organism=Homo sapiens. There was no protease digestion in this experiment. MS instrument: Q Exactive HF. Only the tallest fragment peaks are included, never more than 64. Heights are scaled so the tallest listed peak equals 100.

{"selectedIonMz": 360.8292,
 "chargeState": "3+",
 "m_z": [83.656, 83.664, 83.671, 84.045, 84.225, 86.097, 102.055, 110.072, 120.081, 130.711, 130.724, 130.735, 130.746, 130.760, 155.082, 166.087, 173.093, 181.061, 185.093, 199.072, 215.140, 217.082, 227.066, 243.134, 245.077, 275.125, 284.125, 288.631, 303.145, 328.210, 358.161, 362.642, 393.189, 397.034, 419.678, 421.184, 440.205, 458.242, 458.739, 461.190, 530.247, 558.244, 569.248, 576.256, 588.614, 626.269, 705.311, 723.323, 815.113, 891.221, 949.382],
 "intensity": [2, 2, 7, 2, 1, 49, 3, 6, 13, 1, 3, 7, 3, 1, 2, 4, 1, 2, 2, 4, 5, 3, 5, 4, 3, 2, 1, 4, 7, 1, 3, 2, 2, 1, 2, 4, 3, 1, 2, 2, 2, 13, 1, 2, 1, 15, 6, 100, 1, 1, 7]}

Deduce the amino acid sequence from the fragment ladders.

The neutral mass calculated from the precursor m/z 360.8292 and charge 3+ is 1079.466 Da.

The y ions, taken from the C-terminus, build up from water plus a proton (19.018):
y1 166.087: +147.069 = F
y2 303.145: +137.058 = H
y3 440.205: +137.060 = H
y4 569.248: +129.043 = E
y5 626.269: +57.021 = G
y6 723.323: +97.054 = P
Gap from the last y ion to MH+: 357.15 = a gap that this step does not resolve

For the b series, read from the N-terminus and start from a proton (1.007):
b2 243.134: +242.127 = a gap that may be E + L/I, or K + N (this step gives no order)
b3 358.161: +115.027 = D

Result: <242.127>DPGEHHF, incomplete where a mass is shown.

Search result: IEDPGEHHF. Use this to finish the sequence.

- IE: calculated 242.127, observed 242.127
The peptide's calculated mass is 1079.467 Da.

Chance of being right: 99%
Fragment assignments: {"166.087": "y(1) +F", "303.145": "y(2) +H", "440.205": "y(3) +H", "569.248": "y(4) +E", "626.269": "y(5) +G", "723.323": "y(6) +P", "419.678": "y(7)(2+) +D", "243.134": "b(2) +IE", "358.161": "b(3) +D", "705.311": "y(6)-H2O", "949.382": "y(8)-H2O", "215.140": "a(2)", "155.082": "int. PG", "217.082": "int. ED-CO", "227.066": "int. ED-H2O", "245.077": "int. ED", "275.125": "int. HH", "284.125": "int. PGE", "421.184": "int. PGEH", "461.190": "int. GEHH", "558.244": "int. PGEHH", "84.045": "imm(E-H2O)", "86.097": "imm(L/I)", "102.055": "imm(E)", "110.072": "imm(H)", "120.081": "imm(F)"}